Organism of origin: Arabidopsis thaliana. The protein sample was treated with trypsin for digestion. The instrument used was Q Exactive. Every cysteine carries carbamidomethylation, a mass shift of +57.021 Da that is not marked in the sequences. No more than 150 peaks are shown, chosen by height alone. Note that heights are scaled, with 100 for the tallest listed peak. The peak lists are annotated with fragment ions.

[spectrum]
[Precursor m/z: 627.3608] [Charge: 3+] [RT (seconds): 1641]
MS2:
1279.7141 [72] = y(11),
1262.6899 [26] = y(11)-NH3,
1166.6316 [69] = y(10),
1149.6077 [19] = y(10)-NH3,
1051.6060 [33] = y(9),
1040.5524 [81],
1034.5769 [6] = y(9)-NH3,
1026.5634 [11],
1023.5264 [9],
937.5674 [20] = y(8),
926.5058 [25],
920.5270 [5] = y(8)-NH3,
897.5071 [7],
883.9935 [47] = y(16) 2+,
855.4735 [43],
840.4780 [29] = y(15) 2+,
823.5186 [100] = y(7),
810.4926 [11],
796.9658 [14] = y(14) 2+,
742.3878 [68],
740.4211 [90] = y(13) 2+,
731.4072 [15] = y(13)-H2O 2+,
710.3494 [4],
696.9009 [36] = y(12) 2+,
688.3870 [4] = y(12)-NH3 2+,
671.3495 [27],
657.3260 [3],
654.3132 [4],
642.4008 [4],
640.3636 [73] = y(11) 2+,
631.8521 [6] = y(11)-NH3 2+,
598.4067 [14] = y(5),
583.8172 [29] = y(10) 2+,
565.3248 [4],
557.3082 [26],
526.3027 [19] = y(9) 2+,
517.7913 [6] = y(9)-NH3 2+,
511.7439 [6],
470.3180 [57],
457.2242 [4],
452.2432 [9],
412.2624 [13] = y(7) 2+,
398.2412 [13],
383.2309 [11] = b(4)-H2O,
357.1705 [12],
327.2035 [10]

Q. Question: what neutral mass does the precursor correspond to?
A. The neutral mass is 1879.061 Da, from (m/z − 1.00728) × 3.

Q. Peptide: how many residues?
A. The peptide is 17 residues long.

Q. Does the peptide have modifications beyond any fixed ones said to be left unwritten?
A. No, none to report.

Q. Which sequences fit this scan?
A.
  ISSLSILDNNPQKPVVR: 0.99
Apparently also in the isolation window: VINALANPIDGR [z=2] - b(3) 327.2035, b(4) 398.2412, y(5) 557.3082, y(6) 671.3495, y(7) 742.3878, y(8) 855.4735, y(9) 926.5058, y(10) 1040.5524